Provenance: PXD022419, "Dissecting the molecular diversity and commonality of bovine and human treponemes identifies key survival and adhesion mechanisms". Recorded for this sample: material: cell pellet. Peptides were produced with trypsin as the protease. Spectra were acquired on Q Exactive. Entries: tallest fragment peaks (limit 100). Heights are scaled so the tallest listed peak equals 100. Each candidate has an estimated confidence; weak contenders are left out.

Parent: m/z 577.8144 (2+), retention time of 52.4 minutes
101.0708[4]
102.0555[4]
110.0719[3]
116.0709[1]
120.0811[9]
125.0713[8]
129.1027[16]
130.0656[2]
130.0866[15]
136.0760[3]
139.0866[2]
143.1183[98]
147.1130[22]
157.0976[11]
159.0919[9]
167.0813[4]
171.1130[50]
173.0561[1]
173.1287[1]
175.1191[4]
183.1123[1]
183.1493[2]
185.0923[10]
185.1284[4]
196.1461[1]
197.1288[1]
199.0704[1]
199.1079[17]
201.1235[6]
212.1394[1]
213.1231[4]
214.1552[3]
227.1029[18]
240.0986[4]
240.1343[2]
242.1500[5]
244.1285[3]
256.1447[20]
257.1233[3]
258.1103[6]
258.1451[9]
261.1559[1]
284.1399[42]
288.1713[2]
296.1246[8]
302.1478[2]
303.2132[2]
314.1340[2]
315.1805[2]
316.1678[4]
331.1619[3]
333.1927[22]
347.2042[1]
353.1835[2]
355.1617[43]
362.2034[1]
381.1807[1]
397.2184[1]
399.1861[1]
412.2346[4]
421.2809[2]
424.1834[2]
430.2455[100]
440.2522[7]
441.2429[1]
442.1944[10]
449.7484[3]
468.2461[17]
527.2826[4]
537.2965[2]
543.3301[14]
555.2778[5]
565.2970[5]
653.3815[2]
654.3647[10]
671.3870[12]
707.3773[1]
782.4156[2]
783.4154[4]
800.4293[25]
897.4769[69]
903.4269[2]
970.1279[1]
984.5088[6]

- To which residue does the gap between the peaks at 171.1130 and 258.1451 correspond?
  The step is 87.0321; serine (S) has residue mass 87.0320 and matches it.

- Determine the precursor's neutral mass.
  Computed: 1153.614 Da. Method: (m/z − 1.00728) × 2.

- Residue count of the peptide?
  10 amino acid residues.

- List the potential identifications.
  GLSPEQLPWK, 99%

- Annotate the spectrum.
  y(1) at 147.1130 | y(2) at 333.1927 | y(3) at 430.2455 | y(4) at 543.3301 | y(5) at 671.3870 | y(6) at 800.4293 | y(7) at 897.4769 | y(8) at 984.5088 | b(2) at 171.1130 | b(3) at 258.1451 | y(1)-H2O at 129.1027 | y(1)-NH3 at 130.0866 | y(2)-H2O at 315.1805 | y(2)-NH3 at 316.1678 | y(3)-H2O at 412.2346 | y(5)-NH3 at 654.3647 | y(6)-H2O at 782.4156 | b(3)-H2O at 240.1343 | b(7)-H2O at 707.3773 | a(2) at 143.1183 | int SP-CO at 157.0976 | int SP-H2O at 167.0813 | int LS-CO at 173.1287 | int LS-H2O at 183.1123 | int SP at 185.0923 | int PE-CO at 199.1079 | int LS at 201.1235 | int QL-CO at 214.1552 | int PE at 227.1029 | int EQ-H2O at 240.0986 | int QL at 242.1500 | int PW-CO at 256.1447 | int EQ at 258.1103 | int PW at 284.1399 | int SPE-H2O at 296.1246 | int SPE at 314.1340 | int PEQ at 355.1617 | int SPEQ at 442.1944 | int PEQL at 468.2461 | int PEQLP at 565.2970 | Q immonium at 101.0708 | E immonium at 102.0555 | W immonium at 159.0919

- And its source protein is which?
  Glyceraldehyde-3-phosphate dehydrogenase (gapA, A0A0B7GZA6, Treponema phagedenis), residues 84 to 93; it is shared, with other genes numbering 1.